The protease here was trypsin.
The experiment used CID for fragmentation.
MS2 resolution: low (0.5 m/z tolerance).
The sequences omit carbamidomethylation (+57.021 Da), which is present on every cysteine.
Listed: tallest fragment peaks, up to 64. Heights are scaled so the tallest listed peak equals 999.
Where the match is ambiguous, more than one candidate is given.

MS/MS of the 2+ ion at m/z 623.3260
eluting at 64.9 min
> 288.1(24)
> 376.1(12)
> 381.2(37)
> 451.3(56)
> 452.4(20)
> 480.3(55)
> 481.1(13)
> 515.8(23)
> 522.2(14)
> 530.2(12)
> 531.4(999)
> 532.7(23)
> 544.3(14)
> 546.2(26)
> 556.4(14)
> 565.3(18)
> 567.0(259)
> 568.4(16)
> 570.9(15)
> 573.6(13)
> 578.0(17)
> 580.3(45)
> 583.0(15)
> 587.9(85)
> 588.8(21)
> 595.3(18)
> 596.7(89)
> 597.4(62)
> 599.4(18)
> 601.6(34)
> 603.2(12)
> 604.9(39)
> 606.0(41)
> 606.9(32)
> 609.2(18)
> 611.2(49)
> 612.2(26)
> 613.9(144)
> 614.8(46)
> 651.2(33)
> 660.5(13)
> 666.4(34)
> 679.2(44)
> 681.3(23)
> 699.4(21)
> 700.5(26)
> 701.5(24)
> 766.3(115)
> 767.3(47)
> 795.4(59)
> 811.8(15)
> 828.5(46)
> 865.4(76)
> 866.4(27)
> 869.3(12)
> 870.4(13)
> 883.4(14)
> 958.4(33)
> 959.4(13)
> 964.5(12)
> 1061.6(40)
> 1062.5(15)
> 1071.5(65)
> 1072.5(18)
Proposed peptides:
1. [Acetyl]-AAPVVDAEYLR, 99%
Monoisotopic mass: 1244.6401 Da; Cleavages seen: 9 of 10; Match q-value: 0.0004; Neutral mass: 1244.637 Da; Order not fixed by the main ion series: P3-V4
Interpreted peaks:
y2: 288.1
y3: 451.3
y4: 580.3
y5: 651.2
y6: 766.3
y7: 865.4
y9: 1061.6
y9++: 531.4
y10++: 567.0
b4: 381.2
b5: 480.3
b7: 666.4
b8: 795.4
b9: 958.4
b10: 1071.5
precursor-H2O++: 613.9
b5 M+1: 481.1
y6 M+1: 767.3
y7 M+1: 866.4
b9 M+1: 959.4
y9 M+1: 1062.5
b10 M+1: 1072.5